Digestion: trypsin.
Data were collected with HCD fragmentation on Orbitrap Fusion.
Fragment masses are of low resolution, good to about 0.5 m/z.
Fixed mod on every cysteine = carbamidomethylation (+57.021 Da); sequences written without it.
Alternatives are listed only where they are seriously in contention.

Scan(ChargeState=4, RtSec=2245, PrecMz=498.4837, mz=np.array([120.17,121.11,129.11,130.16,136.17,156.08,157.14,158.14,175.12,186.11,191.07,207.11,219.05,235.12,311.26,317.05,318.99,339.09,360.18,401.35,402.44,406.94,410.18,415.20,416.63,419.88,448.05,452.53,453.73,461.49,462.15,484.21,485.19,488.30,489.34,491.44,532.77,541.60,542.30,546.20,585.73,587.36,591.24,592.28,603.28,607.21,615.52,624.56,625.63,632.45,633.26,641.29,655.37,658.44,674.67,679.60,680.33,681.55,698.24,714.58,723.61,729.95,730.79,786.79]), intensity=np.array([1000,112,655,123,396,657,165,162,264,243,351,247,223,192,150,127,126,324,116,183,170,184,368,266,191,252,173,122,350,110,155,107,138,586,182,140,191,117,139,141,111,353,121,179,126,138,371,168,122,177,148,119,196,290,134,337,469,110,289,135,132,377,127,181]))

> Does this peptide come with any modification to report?
No modifications to list.

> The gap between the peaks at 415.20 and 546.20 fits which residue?
Spacing 131.00 -> methionine (M), residue mass 131.04.

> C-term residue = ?
That is histidine (H).

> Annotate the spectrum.
m/z 120.17: imm. F
m/z 156.08: y1
m/z 191.07: a2
m/z 219.05: b2
m/z 415.20: y3
m/z 453.73: b12(3+)
m/z 546.20: y4
m/z 615.52: b11(2+) or y16(3+)
m/z 723.61: b13(2+)

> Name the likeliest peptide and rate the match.
FAGKVEPHESFESMMKH 99%

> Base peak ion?
The annotation at m/z 120.17 is imm. F, which stands for the immonium ion of phenylalanine.